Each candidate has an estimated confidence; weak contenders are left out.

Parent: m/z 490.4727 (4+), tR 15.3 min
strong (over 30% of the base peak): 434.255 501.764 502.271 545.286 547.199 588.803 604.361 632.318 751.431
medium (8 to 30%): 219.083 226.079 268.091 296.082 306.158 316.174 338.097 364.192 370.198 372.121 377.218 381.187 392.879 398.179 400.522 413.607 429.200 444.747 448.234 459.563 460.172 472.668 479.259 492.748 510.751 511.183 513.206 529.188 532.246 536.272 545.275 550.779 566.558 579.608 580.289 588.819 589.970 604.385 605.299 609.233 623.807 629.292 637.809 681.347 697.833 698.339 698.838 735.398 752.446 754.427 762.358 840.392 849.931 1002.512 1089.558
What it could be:
  SSSSSEMSSSGGHFGLKMR (0.99)
Formula: C78H127N25O30S2; Monoisotopic mass: 1957.8622 Da; Precursor error: -0.3 ppm; Bonds covered: 11 of 18; Taxon: Mus musculus; Observed mass: 1957.862 Da
Peaks accounted for:
588.803	y11++
545.286	y10++
751.431	y6
632.318	y12++
604.361	y5
501.764	y9++
547.199	b6-H2O
434.255	y3
698.838	y13++ M+2
698.339	y13++ M+1
697.833	y13++
536.272	y10-H2O++
444.747	y7++
762.358	y14++
623.807	y12-NH3++
306.158	y2
580.289	y11-NH3++
840.392	y16-H2O++
1089.558	y10
1002.512	y9

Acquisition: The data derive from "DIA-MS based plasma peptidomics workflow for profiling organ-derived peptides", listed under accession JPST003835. The origin of the sample is Mus musculus. Sample details: material: muscle; extract: endogenous peptide extract. Note that the peptides were measured with no protease digestion. Data were collected on timsTOF HT.